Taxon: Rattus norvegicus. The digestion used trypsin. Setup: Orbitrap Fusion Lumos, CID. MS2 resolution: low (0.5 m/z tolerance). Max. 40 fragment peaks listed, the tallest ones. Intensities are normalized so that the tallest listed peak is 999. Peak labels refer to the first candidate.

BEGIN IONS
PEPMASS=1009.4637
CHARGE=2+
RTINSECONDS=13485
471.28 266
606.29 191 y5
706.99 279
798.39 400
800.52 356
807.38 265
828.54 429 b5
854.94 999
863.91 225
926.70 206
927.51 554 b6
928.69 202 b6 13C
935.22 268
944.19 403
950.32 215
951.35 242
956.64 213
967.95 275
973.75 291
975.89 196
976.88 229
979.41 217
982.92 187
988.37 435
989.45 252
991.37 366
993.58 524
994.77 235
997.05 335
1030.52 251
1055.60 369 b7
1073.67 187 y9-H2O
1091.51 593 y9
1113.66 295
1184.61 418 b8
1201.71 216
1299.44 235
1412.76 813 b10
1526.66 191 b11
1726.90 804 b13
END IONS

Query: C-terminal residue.
Residue: leucine or isoleucine (L/I).

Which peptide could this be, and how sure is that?
(tmt)-M(ox)GFC(cam)SVQEDINSLC(cam)L
Probability correct: 99%